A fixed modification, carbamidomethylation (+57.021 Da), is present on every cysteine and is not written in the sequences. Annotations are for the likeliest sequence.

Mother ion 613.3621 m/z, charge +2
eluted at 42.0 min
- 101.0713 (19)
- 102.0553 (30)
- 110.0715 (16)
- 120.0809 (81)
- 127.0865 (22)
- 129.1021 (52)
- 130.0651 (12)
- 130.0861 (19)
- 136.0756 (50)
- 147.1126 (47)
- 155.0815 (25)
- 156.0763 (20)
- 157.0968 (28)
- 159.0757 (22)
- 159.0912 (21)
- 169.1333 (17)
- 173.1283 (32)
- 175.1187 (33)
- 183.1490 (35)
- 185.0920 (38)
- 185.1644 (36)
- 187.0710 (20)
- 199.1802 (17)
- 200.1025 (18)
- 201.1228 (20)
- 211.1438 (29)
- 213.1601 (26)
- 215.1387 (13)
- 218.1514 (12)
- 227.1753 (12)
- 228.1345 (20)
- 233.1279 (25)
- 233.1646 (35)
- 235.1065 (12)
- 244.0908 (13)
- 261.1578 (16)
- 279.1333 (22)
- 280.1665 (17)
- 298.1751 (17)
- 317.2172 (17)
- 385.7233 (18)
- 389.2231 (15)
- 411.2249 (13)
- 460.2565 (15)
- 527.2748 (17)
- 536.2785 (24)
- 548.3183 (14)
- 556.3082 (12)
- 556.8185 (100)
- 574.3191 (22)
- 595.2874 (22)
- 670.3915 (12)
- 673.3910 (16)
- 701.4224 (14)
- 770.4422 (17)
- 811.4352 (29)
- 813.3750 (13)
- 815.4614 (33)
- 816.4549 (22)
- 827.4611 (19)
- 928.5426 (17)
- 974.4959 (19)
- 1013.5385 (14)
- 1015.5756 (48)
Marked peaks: y11++ 556.8185; y1-H2O 129.1021; y10 1015.5756; y1 147.1126; a2 183.1490; y8 815.4614; b2 211.1438; y1-NH3 130.0861; y9 928.5426; y3 317.2172; b3-H2O 280.1665; b3 298.1751; y7 701.4224
Proposed sequence: IPSINGDIVGLK
Reliability: high
Formula: C55H96N14O17; Precursor mass error: +1.5 ppm; Backbone bonds with an ion: 7 of 11; Residues the ladder does not order: G6-V9, G10-L11

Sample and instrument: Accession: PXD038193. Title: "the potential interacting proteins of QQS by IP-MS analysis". Derived from Arabidopsis thaliana. Experimental condition: material: anthers; time: flower stage 12-15; genotype: QQS overexpression (35S:QQS-GFP); extract: anti-GFP immunoprecipitation. The peptides come from proteins digested with trypsin. Spectra were acquired by HCD fragmentation; the instrument was LTQ.